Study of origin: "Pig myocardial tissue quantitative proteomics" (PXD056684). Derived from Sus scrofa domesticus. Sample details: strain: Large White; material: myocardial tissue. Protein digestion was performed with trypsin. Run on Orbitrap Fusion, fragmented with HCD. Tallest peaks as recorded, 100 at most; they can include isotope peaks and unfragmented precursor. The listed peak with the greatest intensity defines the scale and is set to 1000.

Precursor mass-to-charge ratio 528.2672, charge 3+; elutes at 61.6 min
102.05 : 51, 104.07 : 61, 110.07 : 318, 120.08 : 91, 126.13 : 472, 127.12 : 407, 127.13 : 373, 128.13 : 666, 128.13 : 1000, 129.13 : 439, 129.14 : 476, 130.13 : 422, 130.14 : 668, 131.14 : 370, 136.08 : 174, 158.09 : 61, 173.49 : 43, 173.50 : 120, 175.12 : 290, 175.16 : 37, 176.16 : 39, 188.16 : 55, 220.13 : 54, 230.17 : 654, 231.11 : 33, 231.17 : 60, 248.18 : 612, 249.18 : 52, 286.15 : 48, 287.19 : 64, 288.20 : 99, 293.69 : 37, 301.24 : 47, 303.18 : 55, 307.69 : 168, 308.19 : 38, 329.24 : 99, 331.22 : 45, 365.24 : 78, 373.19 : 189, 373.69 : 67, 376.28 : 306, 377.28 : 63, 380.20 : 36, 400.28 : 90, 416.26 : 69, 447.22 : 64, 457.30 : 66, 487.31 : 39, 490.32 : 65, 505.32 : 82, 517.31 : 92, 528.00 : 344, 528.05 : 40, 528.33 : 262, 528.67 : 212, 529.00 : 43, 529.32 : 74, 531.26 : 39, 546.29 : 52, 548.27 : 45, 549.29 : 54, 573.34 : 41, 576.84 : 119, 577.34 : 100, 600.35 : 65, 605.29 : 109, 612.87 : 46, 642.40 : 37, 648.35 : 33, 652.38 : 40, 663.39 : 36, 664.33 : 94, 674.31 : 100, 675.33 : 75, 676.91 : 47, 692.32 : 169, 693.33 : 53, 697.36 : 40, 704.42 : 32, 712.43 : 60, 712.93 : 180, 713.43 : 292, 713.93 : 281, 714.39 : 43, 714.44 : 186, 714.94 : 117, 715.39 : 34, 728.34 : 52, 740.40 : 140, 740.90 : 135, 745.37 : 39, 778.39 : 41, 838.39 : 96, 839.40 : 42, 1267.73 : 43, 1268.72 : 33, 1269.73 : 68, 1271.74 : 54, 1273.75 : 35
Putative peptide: [TMT6plex]-GC[Carbamidomethyl]TGSLNM[Oxidation]TLQR
Confidence: 99%
Mods: a TMT 6/10/11-plex tag on the N-terminus, carbamidomethylation on C2 and oxidation on M8
Chemical formula: C60[13C]4H112N19[15N]O22S2
Theoretical neutral mass: 1581.7806 Da
Intensity explained: 52%
From protein: PDZ and LIM domain 5 (PDLIM5, A0A8D1KNL1)
Position in protein: 72-83
Species: Sus scrofa
Precursor neutral mass: 1581.780 Da
Order not fixed by the main ion series: N7-M8
Assigned peaks:
175.12: y1
303.18: y2
416.26: y3
517.31: y4
778.39: y6
287.19: b1
447.22: b2
548.27: b3
605.29: b4
692.32: b5
158.09: y1-NH3
286.15: y2-NH3
600.35: y5-CH4SO
714.39: y6-CH4SO
674.31: b5-H2O
664.33: a5
230.17: whole tag
126.13: reporter ion
127.12: reporter ion
127.13: reporter ion
128.13: reporter ion
128.13: reporter ion
129.13: reporter ion
129.14: reporter ion
130.13: reporter ion
130.14: reporter ion
131.14: reporter ion
231.17: whole tag iso1
693.33: b5 iso1
715.39: y6-CH4SO iso1